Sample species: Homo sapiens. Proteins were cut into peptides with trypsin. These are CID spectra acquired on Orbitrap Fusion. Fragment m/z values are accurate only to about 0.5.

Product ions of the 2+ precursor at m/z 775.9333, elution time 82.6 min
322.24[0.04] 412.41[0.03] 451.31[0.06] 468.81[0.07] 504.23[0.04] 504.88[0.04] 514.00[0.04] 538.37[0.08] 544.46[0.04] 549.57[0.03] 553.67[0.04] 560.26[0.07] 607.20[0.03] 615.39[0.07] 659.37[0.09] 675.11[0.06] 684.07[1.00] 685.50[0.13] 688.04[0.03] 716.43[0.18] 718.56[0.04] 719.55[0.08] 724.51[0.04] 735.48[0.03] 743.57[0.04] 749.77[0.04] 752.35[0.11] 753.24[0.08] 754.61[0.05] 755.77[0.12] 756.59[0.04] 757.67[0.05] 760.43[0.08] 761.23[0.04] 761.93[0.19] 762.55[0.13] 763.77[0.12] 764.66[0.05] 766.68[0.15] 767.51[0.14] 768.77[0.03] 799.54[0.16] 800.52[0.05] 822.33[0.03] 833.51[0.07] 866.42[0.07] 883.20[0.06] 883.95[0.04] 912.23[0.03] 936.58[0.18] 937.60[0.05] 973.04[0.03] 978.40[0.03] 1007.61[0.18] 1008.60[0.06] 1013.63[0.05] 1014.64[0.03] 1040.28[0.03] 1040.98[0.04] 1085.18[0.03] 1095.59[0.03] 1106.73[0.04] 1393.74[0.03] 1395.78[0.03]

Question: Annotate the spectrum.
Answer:
451.31 y1
538.37 y2
685.50 y3
799.54 y4
936.58 y5
468.81 y5(2+)
1007.61 y6
1106.73 y7
684.07 y9(2+)
719.55 y10(2+)
544.46 b5
615.39 b6
752.35 b7
866.42 b8
1013.63 b9
766.68 precursor-H2O(2+)
800.52 y4 M+1
937.60 y5 M+1
1008.60 y6 M+1
1014.64 b9 M+1

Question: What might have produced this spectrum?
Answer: IAPYVAHNFSK[TMTpro]
Conf.: 99%
Other possibilities: none

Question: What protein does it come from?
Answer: Pyruvate carboxylase, mitochondrial (PC, P11498), residues 590 to 600.